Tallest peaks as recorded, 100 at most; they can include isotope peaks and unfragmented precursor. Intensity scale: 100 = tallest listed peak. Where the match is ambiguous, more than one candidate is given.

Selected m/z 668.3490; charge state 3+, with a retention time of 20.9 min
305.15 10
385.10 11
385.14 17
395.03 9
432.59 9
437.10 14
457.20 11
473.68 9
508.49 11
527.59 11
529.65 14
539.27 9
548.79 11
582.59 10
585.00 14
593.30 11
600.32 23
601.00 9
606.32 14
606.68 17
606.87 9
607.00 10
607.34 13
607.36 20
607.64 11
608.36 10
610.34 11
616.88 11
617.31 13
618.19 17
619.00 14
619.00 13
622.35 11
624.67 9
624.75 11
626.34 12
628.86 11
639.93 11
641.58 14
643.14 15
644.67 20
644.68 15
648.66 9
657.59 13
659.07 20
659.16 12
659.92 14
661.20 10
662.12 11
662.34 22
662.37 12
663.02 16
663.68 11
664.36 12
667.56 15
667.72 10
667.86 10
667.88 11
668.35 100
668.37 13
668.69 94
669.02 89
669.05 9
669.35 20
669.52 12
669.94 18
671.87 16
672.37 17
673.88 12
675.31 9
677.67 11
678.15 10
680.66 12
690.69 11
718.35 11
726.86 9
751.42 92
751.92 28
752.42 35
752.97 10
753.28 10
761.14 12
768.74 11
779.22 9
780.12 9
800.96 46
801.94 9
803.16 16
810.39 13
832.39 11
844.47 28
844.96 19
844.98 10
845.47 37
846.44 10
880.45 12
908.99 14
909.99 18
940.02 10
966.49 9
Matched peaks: 606.87 (y10++); 672.37 (y11++); 751.42 (y13++); 800.96 (y14++); 844.47 (y15++); 908.99 (y16++); 966.49 (y17++); 644.67 (y17+++); 385.14 (b4-H2O); 662.34 (precursor-H2O+++); 668.35 (precursor+++); 668.69 (precursor+++ 13C); 669.02 (precursor+++ 13C2); 669.35 (precursor+++ 13C3); 751.92 (y13++ 13C); 752.42 (y13++ 13C2); 844.98 (y15++ 13C)
Call: ADESVGTMGNRLQRIKVE
How sure: 90%
Elemental formula: C82H143N27O29S
Cleavages seen: 7 of 17
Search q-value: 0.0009
Taxon: Mus musculus

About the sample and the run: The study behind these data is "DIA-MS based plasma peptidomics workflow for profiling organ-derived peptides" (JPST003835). The biological source of the sample is Mus musculus. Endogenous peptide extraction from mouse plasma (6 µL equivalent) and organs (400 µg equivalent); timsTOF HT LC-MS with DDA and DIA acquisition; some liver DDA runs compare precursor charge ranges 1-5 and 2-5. The peptides were analyzed without enzymatic digestion. Instrument | timsTOF HT.